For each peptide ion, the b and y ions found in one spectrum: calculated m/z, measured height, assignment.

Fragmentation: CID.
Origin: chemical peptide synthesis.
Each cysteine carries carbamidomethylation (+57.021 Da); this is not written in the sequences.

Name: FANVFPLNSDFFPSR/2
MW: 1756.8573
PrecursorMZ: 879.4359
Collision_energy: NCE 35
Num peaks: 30
262.151 2 y2
333.156 50 b3
359.204 103 y3
428.203 1 y7^2
432.224 94 b4
506.272 89 y4
579.293 221 b5
590.293 18 y10^2
653.341 30 y5
663.828 66 y11^2
676.345 10 b6
713.362 4 y12^2
768.367 23 y6
770.383 38 y13^2
789.429 22 b7
805.902 3 y14^2
855.400 57 y7
903.472 13 b8
969.442 42 y8
990.504 7 b9
1082.526 21 y9
1105.531 14 b10
1179.579 999 y10
1252.600 36 b11
1326.648 329 y11
1399.668 76 b12
1425.716 19 y12
1496.721 2 b13
1539.759 2 y13
1583.753 6 b14

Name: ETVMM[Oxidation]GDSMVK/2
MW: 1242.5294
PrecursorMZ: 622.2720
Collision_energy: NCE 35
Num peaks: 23
231.098 33 b2
246.181 75 y2
290.144 5 y5^2
330.166 37 b3
377.222 61 y3
392.172 5 y7^2
457.693 647 y8^2
461.206 26 b4
464.254 210 y4
507.227 336 y9^2
557.751 32 y10^2
579.281 70 y5
608.242 56 b5
636.302 999 y6
665.263 11 b6
780.290 54 b7
783.338 629 y7
867.322 23 b8
914.378 423 y8
998.363 34 b9
1013.446 135 y9
1097.431 130 b10
1114.494 19 y10

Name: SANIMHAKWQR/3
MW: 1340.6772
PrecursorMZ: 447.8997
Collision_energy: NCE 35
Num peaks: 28
152.092 1 y2^2
159.076 50 b2
175.119 4 y1
245.132 7 y3^2
273.119 23 b3
303.178 4 y2
309.180 8 y4^2
327.655 3 b6^2
344.698 16 y5^2
386.203 24 b4
413.228 40 y6^2
427.221 14 b8^2
478.748 139 y7^2
489.257 32 y3
517.244 4 b5
520.261 2 b9^2
535.290 175 y8^2
584.290 76 b10^2
592.311 999 y9^2
617.352 5 y4
627.830 56 y10^2
654.303 6 b6
688.389 7 y5
725.340 3 b7
825.448 4 y6
853.435 1 b8
956.488 2 y7
1069.572 1 y8

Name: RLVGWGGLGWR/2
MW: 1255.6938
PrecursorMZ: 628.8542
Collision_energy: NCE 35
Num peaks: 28
175.119 3 y1
270.192 99 b2
306.684 2 b5^2
323.177 26 y6^2
335.195 10 b6^2
361.198 57 y2
363.706 18 b7^2
369.261 221 b3
416.217 11 y7^2
418.220 81 y3
420.248 8 b8^2
426.282 145 b4
494.262 164 y9^2
531.304 126 y4
541.798 75 b10^2
550.804 59 y10^2
588.325 172 y5
612.362 507 b5
645.347 264 y6
669.383 155 b6
726.405 259 b7
831.426 195 y7
839.489 702 b8
888.448 623 y8
896.510 988 b9
987.516 729 y9
1082.589 824 b10
1100.600 999 y10

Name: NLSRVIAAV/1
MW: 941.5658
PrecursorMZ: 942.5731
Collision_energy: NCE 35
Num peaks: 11
315.166 25 b3
373.245 13 y4
471.267 514 b4
472.313 35 y5
570.336 192 b5
628.414 106 y6
683.420 220 b6
715.446 144 y7
754.457 409 b7
825.494 999 b8
828.530 92 y8